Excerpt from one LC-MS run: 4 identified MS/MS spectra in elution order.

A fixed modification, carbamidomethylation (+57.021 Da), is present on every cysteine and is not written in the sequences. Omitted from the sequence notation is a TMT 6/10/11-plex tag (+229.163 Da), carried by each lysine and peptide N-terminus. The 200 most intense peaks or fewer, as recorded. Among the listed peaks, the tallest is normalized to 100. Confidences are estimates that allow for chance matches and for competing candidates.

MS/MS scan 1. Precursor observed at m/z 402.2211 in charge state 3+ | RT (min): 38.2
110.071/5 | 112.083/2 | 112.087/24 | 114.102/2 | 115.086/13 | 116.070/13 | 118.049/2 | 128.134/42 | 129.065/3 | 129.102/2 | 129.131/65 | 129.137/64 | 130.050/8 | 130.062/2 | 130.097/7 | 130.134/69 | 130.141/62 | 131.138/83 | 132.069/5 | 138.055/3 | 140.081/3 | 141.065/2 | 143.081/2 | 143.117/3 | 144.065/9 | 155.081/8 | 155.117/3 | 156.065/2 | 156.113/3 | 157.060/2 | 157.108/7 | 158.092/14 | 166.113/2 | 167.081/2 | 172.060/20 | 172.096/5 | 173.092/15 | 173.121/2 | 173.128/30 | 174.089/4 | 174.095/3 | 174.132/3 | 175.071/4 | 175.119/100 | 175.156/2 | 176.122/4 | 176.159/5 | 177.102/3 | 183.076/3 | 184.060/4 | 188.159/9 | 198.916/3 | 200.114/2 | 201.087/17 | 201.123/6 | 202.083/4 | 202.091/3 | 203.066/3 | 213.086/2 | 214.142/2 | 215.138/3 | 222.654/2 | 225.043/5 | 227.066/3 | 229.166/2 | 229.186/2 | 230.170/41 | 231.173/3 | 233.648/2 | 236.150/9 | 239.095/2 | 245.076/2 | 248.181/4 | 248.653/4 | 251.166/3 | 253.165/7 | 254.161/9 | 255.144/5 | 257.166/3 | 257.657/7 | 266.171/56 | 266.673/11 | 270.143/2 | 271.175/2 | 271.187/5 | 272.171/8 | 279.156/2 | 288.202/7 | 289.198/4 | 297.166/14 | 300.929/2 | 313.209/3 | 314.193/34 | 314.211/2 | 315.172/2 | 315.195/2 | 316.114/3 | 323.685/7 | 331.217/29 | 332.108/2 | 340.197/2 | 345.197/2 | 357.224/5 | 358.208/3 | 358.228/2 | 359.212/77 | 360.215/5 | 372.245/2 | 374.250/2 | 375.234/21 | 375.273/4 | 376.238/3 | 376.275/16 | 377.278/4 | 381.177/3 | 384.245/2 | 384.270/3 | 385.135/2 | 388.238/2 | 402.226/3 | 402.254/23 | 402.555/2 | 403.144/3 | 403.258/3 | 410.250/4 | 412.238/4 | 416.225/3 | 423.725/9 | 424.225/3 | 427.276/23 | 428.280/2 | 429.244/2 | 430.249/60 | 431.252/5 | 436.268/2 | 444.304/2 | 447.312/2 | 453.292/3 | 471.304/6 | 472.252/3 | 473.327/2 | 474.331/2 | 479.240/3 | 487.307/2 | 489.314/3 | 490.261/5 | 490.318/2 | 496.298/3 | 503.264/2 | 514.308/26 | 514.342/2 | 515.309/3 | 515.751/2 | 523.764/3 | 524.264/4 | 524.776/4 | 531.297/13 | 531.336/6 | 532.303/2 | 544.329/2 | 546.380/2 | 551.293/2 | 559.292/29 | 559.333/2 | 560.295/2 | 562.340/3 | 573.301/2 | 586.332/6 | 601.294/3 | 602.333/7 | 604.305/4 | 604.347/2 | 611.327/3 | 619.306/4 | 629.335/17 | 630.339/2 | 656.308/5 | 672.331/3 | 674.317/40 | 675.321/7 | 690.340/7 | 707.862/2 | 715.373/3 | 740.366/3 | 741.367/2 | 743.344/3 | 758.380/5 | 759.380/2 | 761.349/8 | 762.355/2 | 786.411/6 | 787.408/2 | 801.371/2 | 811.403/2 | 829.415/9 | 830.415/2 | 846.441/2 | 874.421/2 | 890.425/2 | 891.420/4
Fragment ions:
175.119  y1 +R
331.217  y2 +R
166.113  y2++
444.304  y3 +L
222.654  y3++
531.336  y4 +S
266.171  y4++
323.685  y5++ +D
846.441  y7 +AE
423.725  y7++
359.212  b1 +E
430.249  b2 +A
559.292  b3 +E
674.317  b4 +D
761.349  b5 +S
157.108  y1-H2O
158.092  y1-NH3
313.209  y2-H2O
314.193  y2-NH3
427.276  y3-NH3
214.142  y3-NH3++
514.308  y4-NH3
257.166  y4-H2O++
257.657  y4-NH3++
629.335  y5-NH3
315.172  y5-NH3++
758.380  y6-NH3
829.415  y7-NH3
412.238  b2-H2O
656.308  b4-H2O
743.344  b5-H2O
531.297  a3
173.092  AE-CO internal
173.128  SL-CO internal
175.071  DS-CO internal
183.076  AE-H2O internal
201.087  AE internal
201.123  SL internal
203.066  DS internal
227.066  ED-H2O internal
245.076  ED internal
316.114  AED internal
332.108  EDS internal
357.224  SLR internal
403.144  AEDS internal
472.252  DSLR internal
112.087  imm R-NH3
230.170  intact tag
128.134  reporter ion
129.131  reporter ion
129.137  reporter ion
130.134  reporter ion
130.141  reporter ion
131.138  reporter ion
174.132  SL-CO internal isotope
176.122  y1 isotope
202.091  AE internal isotope
231.173  intact tag isotope
266.673  y4++ isotope
315.195  y2-NH3 isotope
358.228  SLR internal isotope
360.215  b1 isotope
424.225  y7++ isotope
428.280  y3-NH3 isotope
431.252  b2 isotope
515.309  y4-NH3 isotope
532.303  a3 isotope
560.295  b3 isotope
630.339  y5-NH3 isotope
675.321  b4 isotope
759.380  y6-NH3 isotope
762.355  b5 isotope
830.415  y7-NH3 isotope
Candidate peptides:
  EAEDSLRR (prob. 99%)
Precursor error: +0.3 ppm
Explained intensity: 70%
Cleavages seen: 7 of 7
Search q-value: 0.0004
Measured neutral mass: 1203.641 Da

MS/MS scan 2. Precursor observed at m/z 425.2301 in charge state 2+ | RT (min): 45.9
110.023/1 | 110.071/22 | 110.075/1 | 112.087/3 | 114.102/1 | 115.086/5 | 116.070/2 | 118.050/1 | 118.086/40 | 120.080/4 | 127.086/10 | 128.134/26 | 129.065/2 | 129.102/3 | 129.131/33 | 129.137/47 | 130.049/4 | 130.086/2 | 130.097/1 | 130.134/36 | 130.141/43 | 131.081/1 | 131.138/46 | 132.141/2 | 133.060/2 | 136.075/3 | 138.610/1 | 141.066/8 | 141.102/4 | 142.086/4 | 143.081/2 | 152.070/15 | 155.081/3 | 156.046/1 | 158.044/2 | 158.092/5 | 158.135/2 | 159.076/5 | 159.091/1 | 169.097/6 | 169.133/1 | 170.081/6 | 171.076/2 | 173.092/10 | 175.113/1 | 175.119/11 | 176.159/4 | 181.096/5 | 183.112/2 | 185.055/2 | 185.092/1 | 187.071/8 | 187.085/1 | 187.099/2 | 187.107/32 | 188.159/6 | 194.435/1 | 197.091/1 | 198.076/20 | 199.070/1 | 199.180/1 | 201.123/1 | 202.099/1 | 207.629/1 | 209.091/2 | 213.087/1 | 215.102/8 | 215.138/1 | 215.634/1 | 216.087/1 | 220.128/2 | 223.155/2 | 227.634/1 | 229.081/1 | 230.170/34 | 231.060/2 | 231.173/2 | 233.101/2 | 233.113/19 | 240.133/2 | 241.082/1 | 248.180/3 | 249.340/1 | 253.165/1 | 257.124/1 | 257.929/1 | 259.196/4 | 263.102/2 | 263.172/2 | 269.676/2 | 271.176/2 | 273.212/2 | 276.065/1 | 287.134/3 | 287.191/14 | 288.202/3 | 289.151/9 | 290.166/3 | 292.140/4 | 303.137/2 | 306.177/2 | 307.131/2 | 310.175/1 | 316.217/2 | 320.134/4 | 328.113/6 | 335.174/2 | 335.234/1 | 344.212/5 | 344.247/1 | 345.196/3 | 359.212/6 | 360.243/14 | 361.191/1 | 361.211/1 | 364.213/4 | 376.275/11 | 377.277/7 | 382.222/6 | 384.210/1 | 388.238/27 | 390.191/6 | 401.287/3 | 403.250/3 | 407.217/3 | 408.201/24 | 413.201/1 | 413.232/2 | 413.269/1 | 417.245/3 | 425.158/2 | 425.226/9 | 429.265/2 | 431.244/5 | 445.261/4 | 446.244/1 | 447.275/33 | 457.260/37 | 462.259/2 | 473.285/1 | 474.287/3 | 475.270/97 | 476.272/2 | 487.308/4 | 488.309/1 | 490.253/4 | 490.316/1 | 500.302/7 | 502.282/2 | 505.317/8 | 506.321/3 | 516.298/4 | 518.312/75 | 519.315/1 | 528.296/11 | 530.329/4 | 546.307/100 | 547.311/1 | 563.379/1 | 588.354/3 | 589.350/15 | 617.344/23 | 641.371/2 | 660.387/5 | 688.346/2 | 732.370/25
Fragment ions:
118.086  y1 +V
233.113  y2 +D
287.191  b1 +G
388.238  b2 +T
475.270  b3 +S
546.307  b4 +A
617.344  b5 +A
732.370  b6 +D
215.102  y2-H2O
457.260  b3-H2O
528.296  b4-H2O
259.196  a1
360.243  a2
447.275  a3
518.312  a4
589.350  a5
425.226  precursor++
115.086  AA-CO internal
131.081  SA-CO internal
141.066  SA-H2O internal
143.081  AA internal
159.076  SA internal
187.071  AD internal
230.170  intact tag
128.134  reporter ion
129.131  reporter ion
129.137  reporter ion
130.134  reporter ion
130.141  reporter ion
131.138  reporter ion
132.141  reporter ion isotope
231.173  intact tag isotope
476.272  b3 isotope
519.315  a4 isotope
547.311  b4 isotope
Candidate peptides:
  GTSAADV (prob. 99%)
Precursor error: +1.6 ppm
Explained intensity: 65%
Cleavages seen: 6 of 6
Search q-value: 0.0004
Measured neutral mass: 848.446 Da

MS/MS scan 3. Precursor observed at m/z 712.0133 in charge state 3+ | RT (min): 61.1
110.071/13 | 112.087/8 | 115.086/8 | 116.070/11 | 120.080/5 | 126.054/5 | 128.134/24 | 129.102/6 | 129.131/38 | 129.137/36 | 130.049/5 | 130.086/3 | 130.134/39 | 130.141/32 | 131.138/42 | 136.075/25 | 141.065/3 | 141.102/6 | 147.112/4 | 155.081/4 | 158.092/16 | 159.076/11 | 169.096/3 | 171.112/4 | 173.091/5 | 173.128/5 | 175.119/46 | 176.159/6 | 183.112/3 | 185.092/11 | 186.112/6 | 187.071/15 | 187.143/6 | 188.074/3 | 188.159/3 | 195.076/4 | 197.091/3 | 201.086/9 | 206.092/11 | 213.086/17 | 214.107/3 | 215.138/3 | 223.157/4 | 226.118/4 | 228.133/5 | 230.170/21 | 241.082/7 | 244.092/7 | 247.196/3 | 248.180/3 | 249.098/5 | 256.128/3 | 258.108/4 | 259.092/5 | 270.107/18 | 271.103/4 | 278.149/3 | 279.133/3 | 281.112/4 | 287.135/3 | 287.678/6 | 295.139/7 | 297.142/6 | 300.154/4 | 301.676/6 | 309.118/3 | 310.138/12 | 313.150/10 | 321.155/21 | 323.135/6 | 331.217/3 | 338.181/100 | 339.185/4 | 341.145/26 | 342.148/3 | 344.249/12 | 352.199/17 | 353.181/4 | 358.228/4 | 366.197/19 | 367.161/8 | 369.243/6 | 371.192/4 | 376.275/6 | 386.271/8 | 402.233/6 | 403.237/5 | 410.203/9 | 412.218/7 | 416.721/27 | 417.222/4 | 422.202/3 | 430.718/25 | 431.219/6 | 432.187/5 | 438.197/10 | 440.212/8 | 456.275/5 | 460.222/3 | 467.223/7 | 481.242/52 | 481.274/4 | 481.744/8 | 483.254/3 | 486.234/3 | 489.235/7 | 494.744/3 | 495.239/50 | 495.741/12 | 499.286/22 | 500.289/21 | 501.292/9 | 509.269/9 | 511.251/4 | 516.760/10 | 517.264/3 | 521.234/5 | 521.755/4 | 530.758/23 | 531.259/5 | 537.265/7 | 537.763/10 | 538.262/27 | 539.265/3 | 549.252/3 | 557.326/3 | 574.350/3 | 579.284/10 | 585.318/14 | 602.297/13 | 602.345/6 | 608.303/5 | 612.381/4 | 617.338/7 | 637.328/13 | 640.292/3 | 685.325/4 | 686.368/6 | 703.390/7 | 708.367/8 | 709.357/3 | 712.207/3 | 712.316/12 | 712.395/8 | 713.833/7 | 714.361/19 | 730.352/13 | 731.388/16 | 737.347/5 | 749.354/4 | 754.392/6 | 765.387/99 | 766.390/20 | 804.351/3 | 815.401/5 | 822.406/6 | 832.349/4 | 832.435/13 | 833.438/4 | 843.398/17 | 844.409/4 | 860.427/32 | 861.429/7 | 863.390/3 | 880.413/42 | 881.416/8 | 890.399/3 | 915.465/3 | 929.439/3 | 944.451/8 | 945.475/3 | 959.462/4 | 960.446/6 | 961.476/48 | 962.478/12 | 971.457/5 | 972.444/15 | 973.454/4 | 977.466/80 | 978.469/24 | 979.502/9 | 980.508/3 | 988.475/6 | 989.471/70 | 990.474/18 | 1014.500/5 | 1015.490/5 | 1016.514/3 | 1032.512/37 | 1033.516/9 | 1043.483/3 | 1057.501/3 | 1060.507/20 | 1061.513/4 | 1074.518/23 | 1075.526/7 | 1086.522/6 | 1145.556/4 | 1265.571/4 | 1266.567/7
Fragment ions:
175.119  y1 +R
338.181  y2 +Y
467.223  y3 +E
538.262  y4 +A
637.328  y5 +V
708.367  y6 +A
765.387  y7 +G
880.413  y8 +D
977.466  y9 +P
489.235  y9++
1074.518  y10 +P
537.763  y10++
1145.556  y11 +A
386.271  b1 +R
602.345  b3 +SE
301.676  b3++
731.388  b4 +E
366.197  b4++
860.427  b5 +E
430.718  b5++
989.471  b6 +E
495.239  b6++
1060.507  b7 +A
530.758  b7++
579.284  b8++ +P
685.325  b10++ +PD
713.833  b11++ +G
749.354  b12++ +A
158.092  y1-NH3
321.155  y2-NH3
521.234  y4-NH3
863.390  y8-NH3
959.462  y9-H2O
960.446  y9-NH3
1057.501  y10-NH3
456.275  b2-NH3
585.318  b3-NH3
714.361  b4-NH3
843.398  b5-NH3
422.202  b5-NH3++
971.457  b6-H2O
972.444  b6-NH3
486.234  b6-H2O++
1043.483  b7-NH3
521.755  b7-H2O++
574.350  a3
703.390  a4
832.435  a5
961.476  a6
1032.512  a7
141.102  AP-CO internal
169.096  AP internal
171.112  AV internal
173.091  EA-CO internal
185.092  PD-CO internal
201.086  EA internal
213.086  PD internal
228.133  GAV internal
241.082  EE-H2O internal
244.092  DGA internal
259.092  EE internal
270.107  PDG internal
300.154  VAE internal
310.138  PPD internal
341.145  PDGA internal
367.161  PPDG internal
371.192  AVAE internal
438.197  PPDGA internal
440.212  PDGAV internal
511.251  PDGAVA internal
537.265  PPDGAV internal
112.087  imm R-NH3
136.075  imm Y
230.170  intact tag
128.134  reporter ion
129.131  reporter ion
129.137  reporter ion
130.134  reporter ion
130.141  reporter ion
131.138  reporter ion
339.185  y2 isotope
342.148  PDGA internal isotope
431.219  b5++ isotope
495.741  b6++ isotope
531.259  b7++ isotope
539.265  y4 isotope
766.390  y7 isotope
833.438  a5 isotope
844.409  b5-NH3 isotope
861.429  b5 isotope
881.416  y8 isotope
962.478  a6 isotope
973.454  b6-NH3 isotope
978.469  y9 isotope
990.474  b6 isotope
1033.516  a7 isotope
1061.513  b7 isotope
1075.526  y10 isotope
Candidate peptides:
  RSEEEEAPPDGAVAEYR (prob. 99%)
Precursor error: +0.2 ppm
Explained intensity: 71%
Cleavages seen: 15 of 16
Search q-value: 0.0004
Measured neutral mass: 2133.018 Da

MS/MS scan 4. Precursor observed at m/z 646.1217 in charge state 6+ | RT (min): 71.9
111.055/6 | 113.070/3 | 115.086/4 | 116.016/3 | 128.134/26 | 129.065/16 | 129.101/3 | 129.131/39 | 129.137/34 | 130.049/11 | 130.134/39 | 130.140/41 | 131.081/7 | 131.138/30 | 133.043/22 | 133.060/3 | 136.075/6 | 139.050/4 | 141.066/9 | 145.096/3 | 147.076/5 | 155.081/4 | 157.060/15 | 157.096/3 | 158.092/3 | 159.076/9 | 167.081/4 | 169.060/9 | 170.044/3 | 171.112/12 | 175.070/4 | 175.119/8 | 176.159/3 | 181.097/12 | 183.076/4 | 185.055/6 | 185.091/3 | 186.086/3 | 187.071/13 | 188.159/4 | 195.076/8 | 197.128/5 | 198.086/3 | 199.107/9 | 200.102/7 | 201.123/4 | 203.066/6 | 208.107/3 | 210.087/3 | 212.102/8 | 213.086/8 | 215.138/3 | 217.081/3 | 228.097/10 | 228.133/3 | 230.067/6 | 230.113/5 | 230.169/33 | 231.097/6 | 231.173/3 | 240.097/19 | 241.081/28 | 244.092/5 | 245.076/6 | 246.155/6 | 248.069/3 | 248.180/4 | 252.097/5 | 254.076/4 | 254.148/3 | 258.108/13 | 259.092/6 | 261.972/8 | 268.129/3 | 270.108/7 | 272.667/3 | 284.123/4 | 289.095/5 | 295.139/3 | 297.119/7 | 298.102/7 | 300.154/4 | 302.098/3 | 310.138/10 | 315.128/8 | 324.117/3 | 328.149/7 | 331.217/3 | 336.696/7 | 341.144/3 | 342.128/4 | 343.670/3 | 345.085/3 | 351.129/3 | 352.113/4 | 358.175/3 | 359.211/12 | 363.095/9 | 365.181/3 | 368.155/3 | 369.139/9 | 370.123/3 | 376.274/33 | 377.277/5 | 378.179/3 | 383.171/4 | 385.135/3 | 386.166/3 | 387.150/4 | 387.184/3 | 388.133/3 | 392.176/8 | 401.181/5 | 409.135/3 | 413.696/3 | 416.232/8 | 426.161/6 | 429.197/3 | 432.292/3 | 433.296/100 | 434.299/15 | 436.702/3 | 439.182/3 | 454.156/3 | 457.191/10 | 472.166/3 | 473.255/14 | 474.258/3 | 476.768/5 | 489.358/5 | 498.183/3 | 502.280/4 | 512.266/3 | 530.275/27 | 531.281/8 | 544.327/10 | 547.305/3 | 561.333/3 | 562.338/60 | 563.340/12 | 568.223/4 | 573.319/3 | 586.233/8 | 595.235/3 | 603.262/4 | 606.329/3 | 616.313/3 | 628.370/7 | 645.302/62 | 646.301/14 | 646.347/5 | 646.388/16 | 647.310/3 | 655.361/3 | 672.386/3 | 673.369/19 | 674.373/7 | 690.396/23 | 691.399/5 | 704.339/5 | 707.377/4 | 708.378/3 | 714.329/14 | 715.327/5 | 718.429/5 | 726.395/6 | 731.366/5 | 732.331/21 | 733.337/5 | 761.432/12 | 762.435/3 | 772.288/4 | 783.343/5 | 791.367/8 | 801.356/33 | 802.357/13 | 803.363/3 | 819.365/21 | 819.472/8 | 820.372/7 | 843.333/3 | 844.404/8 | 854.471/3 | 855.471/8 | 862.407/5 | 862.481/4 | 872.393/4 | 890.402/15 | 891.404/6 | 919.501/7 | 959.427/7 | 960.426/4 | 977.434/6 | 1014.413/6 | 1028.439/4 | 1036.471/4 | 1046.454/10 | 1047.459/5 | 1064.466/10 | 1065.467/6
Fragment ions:
376.274  y1 +K
433.296  y2 +G
562.338  y3 +E
690.396  y4 +Q
761.432  y5 +A
862.481  y6 +T
919.501  y7 +G
359.211  b1 +E
416.232  b2 +G
473.255  b3 +G
530.275  b4 +G
732.331  b6 +DS
819.365  b7 +S
890.402  b8 +A
977.434  b9 +S
1064.466  b10 +S
544.327  y3-H2O
272.667  y3-H2O++
672.386  y4-H2O
673.369  y4-NH3
336.696  y4-H2O++
512.266  b4-H2O
714.329  b6-H2O
801.356  b7-H2O
872.393  b8-H2O
959.427  b9-H2O
1046.454  b10-H2O
331.217  a1
502.280  a4
704.339  a6
791.367  a7
862.407  a8
1036.471  a10
129.065  GA internal
131.081  SA-CO internal
141.066  SA-H2O internal
147.076  SS-CO internal
157.060  SS-H2O internal
157.096  SP-CO internal
158.092  QG-CO internal
159.076  SA internal
167.081  SP-H2O internal
169.060  GE-H2O internal
171.112  IG internal
175.070  SS internal
181.097  PT-H2O internal
185.055  DS-H2O internal
185.091  SP internal
186.086  QG internal
187.071  GE internal
199.107  PT internal
200.102  AQ internal
203.066  DS internal
212.102  GTA-H2O internal
213.086  TE-H2O internal
217.081  DE-CO internal
230.113  GTA internal
231.097  TE internal
240.097  EQ-H2O internal
241.081  EE-H2O internal
245.076  DE internal
248.069  CS internal
258.108  EQ internal
259.092  EE internal
289.095  GAC internal
297.119  EQG-H2O internal
300.154  GEI internal
302.098  DEG internal
310.138  PTE-H2O internal
315.128  EQG internal
328.149  PTE internal
345.085  CSD-H2O internal
363.095  CSD internal
368.155  QEQ-H2O internal
369.139  EEQ-H2O internal
370.123  EEE-H2O internal
386.166  QEQ internal
387.150  EEQ internal
388.133  EEE internal
457.191  PTEE internal
586.233  PTEEE internal
133.043  imm C(cam)
230.169  intact tag
128.134  reporter ion
129.131  reporter ion
129.137  reporter ion
130.134  reporter ion
130.140  reporter ion
131.138  reporter ion
231.173  intact tag isotope
377.277  y1 isotope
434.299  y2 isotope
474.258  b3 isotope
531.281  b4 isotope
563.340  y3 isotope
674.373  y4-NH3 isotope
691.399  y4 isotope
715.327  b6-H2O isotope
733.337  b6 isotope
762.435  y5 isotope
802.357  b7-H2O isotope
803.363  b7-H2O 2nd isotope
820.372  b7 isotope
891.404  b8 isotope
960.426  b9-H2O isotope
1047.459  b10-H2O isotope
1065.467  b10 isotope
Candidate peptides:
  EGGGDSSASSPTEEEQEQGEIGACSDEGTAQEGK (prob. 90%)
Precursor error: +0.1 ppm
Explained intensity: 72%
Cleavages seen: 16 of 33
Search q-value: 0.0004
Measured neutral mass: 3870.687 Da

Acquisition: Sample from Homo sapiens. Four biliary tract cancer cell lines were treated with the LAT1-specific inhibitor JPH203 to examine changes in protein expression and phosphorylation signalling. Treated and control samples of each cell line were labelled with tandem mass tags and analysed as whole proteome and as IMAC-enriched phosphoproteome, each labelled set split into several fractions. Conditions of this sample: strain: KKU-100; material: biliary tract cancer cells; extract: whole proteome. Peptides were generated by digestion with trypsin. What were the spectra measured on? Q Exactive.